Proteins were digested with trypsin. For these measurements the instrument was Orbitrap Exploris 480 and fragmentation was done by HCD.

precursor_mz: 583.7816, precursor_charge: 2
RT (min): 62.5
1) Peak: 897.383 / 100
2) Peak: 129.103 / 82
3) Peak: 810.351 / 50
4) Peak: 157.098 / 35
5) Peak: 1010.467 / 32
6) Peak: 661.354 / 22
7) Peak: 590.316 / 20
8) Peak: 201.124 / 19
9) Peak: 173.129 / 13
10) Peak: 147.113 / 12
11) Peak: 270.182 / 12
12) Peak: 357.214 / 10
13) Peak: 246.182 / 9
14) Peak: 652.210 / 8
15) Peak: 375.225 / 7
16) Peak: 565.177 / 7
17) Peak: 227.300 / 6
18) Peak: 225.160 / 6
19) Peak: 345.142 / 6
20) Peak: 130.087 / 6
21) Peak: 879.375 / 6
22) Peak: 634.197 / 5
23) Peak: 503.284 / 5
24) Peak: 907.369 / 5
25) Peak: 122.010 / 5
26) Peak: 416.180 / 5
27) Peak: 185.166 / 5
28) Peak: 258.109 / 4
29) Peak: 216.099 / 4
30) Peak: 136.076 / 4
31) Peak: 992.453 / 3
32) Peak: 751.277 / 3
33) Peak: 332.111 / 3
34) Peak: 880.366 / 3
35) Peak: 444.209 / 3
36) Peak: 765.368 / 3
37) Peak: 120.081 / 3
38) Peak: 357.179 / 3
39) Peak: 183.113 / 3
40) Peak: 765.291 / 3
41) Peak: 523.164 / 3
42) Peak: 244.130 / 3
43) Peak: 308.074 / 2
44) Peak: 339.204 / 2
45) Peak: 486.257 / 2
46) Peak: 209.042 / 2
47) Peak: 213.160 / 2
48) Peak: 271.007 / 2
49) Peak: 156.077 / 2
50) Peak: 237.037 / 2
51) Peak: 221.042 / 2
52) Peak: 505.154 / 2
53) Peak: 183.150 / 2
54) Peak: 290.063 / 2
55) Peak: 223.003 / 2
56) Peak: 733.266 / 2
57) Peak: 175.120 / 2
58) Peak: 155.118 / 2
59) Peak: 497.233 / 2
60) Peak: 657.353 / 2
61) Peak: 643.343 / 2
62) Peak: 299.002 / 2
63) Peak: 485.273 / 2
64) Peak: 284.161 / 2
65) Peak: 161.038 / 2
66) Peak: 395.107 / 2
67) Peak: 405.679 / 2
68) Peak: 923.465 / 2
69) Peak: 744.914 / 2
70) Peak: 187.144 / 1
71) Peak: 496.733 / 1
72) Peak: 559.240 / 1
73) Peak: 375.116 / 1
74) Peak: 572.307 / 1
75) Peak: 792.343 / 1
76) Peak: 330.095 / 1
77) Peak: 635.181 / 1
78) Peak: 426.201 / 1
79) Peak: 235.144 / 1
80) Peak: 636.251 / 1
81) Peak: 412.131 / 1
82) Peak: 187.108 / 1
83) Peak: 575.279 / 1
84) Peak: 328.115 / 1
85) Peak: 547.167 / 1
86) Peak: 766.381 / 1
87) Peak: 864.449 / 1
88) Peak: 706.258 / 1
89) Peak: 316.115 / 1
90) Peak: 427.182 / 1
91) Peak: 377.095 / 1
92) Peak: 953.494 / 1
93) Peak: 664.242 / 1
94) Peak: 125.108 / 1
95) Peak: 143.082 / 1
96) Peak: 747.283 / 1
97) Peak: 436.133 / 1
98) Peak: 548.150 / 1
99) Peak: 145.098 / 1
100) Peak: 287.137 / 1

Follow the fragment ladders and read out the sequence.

Precursor neutral mass is 1165.549 Da (m/z 583.7816, charge state 2+).

y ions read from the C-terminal end; the starting point is water plus a proton (19.018):
y1 147.113: +128.095 = K
y2 246.182: +99.069 = V
y3 375.225: +129.043 = E
y4 503.284: +128.059 = Q
y5 590.316: +87.032 = S
y6 661.354: +71.038 = A
y7 810.351: +148.997 = C(+45.99)
y8 897.383: +87.032 = S
y9 1010.467: +113.084 = L/I
Interval from the last y ion to the full peptide (MH+): 156.09 = a gap that may be R, or G + V (this step gives no order)

b series from the N-terminal end, starting value H+ (1.007):
b 157.098: +156.091 = a gap that may be R, or G + V (this step gives no order)
b 270.182: +113.084 = L/I
b 357.214: +87.032 = S
b 792.343: +435.129 = a stretch of undetermined residues
From the last b ion to the whole peptide (MH+ - H2O): 356.20 = a stretch of undetermined residues

Partial sequence: [156.091]LSC[+45.9877]ASQEVK. Leu and Ile weigh the same, so both are written L.

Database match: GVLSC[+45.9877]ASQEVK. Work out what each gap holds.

GV weighs 156.090, for the gap of 156.091.
Whole peptide: calculated 1165.547 Da, measured 1165.549.

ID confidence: 99%
Matched peaks: y1+ 147.113 | y2+ 246.182 | y3+ 375.225 | y4+ 503.284 | y5+ 590.316 | y6+ 661.354 | y7+ 810.351 | y7++ 405.679 | y8+ 897.383 | y9+ 1010.467 | b2+ 157.098 | b3+ 270.182 | b4+ 357.214 | b8+ 792.343 | y1-NH3+ 130.087 | y4-H2O+ 485.273 | y4-NH3+ 486.257 | y5-H2O+ 572.307 | y6-H2O+ 643.343 | y8-H2O+ 879.375 | y9-H2O+ 992.453 | y9-H2O++ 496.733 | b4-H2O+ 339.204 | b6-H2O+ 559.240 | a2+ 129.103 | LS-CO internal 173.129 | LS-H2O internal 183.113 | VL-CO internal 185.166 | LS internal 201.124 | SC[+45.9877]-CO internal 209.042 | VL internal 213.160 | SQ internal 216.099 | C[+45.9877]A internal 221.042 | SC[+45.9877] internal 237.037 | QE internal 258.109 | ASQ internal 287.137 | SC[+45.9877]A-H2O internal 290.063 | SC[+45.9877]A internal 308.074 | SQE internal 345.142 | QEV internal 357.179 | SC[+45.9877]AS internal 395.107 | ASQE internal 416.180 | C[+45.9877]ASQ internal 436.133 | SQEV internal 444.209